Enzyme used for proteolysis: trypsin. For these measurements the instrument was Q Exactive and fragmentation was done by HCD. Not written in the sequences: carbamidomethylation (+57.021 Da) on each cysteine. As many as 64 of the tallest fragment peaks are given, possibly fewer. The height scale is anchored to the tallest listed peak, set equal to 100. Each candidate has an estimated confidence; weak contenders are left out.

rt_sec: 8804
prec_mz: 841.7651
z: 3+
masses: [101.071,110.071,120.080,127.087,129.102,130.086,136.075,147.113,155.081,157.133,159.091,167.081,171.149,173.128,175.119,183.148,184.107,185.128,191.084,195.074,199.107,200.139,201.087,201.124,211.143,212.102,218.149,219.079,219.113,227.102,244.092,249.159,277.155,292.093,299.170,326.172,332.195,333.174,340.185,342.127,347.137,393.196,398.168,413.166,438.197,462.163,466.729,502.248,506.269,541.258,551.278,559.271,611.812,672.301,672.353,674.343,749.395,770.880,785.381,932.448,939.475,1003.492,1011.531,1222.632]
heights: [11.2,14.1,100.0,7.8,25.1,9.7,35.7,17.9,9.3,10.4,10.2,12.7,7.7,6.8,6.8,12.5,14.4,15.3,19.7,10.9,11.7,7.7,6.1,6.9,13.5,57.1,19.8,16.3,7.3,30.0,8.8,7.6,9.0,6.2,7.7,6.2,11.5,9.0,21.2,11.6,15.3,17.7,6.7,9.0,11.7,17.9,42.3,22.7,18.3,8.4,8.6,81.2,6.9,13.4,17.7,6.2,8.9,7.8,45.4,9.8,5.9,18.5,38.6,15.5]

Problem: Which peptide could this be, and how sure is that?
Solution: M[Oxidation]AQDPIIFALANPNPEILPEDAK [confident]

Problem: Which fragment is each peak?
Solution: 147.113: y1 | 218.149: y2 | 333.174: y3 | 559.271: y5 | 672.353: y6 | 1011.531: y9 | 506.269: y9++ | 1222.632: y11 | 611.812: y11++ | 219.079: b2 | 347.137: b3 | 462.163: b4 | 672.301: b6 | 785.381: b7 | 932.448: b8 | 1003.492: b9 | 129.102: y1-H2O | 130.086: y1-NH3 | 200.139: y2-H2O | 201.124: y2-NH3 | 541.258: y5-H2O | 155.081: b2-CH4SO | 398.168: b4-CH4SO | 191.084: a2 | 157.133: int(AL-CO) | 183.148: int(PI-CO) | 184.107: int(NP-CO) | 185.128: int(AL) | 199.107: int(PE-CO) | 211.143: int(PI) | 212.102: int(NP) | 219.113: int(FA) | 227.102: int(PE) | 244.092: int(QD) | 299.170: int(LAN) | 326.172: int(DPI) | 332.195: int(IFA) | 340.185: int(PEI) | 342.127: int(PED) | 413.166: int(PEDA) | 438.197: int(PNPE) | 551.278: int(PNPEI) | 101.071: immonium Q | 120.080: immonium F

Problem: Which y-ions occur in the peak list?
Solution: y1, y2, y3, y5, y6, y9 and y11.

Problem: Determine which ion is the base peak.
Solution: Ion immonium F is the peak at m/z 120.080: the immonium ion of phenylalanine.